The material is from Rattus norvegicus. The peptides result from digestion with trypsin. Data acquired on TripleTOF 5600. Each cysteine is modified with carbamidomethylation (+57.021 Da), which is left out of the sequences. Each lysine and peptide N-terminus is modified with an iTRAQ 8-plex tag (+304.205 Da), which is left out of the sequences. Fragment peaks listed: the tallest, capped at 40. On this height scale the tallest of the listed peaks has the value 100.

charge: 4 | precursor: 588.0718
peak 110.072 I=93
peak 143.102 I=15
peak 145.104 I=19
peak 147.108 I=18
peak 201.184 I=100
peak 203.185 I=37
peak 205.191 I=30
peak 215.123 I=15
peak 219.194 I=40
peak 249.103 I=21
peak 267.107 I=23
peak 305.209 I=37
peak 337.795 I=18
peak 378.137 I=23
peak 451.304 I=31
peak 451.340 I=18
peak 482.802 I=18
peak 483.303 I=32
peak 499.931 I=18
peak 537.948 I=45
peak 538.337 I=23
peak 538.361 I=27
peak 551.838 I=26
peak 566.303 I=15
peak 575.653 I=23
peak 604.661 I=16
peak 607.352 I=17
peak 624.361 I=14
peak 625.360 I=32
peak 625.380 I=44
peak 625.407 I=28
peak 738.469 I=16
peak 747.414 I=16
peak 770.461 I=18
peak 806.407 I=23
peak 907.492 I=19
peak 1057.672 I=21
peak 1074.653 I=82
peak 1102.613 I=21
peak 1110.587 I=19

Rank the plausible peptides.
KNNHHEENISSK
Posterior probability: 98%

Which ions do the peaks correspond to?
110.072 is immonium H | 537.948 is b(8)+++ | 625.380 is y(3) | 483.303 is b(3)++ | 551.838 is b(4)++ | 575.653 is b(9)+++ | 1110.587 is y(7) | 499.931 is b(7)+++ | 604.661 is b(10)+++ | 738.469 is y(4)

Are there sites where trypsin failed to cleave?
1 (after K1).